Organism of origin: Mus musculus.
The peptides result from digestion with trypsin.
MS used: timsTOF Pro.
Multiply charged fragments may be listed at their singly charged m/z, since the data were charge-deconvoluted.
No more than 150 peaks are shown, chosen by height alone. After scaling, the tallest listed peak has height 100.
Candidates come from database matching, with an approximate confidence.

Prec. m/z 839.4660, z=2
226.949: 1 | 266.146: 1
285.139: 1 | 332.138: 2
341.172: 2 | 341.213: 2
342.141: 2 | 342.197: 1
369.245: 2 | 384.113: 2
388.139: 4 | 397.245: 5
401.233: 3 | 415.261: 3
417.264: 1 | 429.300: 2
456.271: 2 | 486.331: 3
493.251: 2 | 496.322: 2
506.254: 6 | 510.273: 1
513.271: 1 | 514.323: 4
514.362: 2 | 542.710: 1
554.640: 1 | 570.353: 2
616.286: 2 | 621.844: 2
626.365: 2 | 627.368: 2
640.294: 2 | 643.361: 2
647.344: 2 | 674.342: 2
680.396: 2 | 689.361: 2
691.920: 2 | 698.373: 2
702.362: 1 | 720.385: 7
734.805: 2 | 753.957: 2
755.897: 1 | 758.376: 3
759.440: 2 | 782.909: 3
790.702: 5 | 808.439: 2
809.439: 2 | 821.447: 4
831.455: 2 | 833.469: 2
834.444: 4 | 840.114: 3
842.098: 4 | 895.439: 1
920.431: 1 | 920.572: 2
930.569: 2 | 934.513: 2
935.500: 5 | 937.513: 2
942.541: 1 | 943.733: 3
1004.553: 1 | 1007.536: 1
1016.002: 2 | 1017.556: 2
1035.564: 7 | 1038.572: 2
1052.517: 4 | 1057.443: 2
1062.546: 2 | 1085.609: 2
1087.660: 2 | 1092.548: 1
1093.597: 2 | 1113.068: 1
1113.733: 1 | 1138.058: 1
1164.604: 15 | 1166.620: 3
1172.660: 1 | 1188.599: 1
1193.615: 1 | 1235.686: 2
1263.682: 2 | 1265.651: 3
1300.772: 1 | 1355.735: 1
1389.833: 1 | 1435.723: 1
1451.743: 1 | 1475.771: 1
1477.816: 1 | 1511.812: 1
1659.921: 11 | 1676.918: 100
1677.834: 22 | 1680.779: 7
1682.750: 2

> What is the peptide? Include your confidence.
LSTLVETTLK[hydroxyisobutyryl]ETEK (probable)

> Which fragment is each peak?
y4: 506.254
y5: 720.385
y6: 833.469
y7: 934.513
y8: 1035.564
y9: 1164.604
y10: 1263.682
y12: 1477.816
y13(2+): 782.909
b4: 415.261
b5: 514.323
b6: 643.361
b10: 1172.660
y5-18: 702.362
y8-18: 1017.556
b4-18: 397.245
b5-18: 496.322
a5: 486.331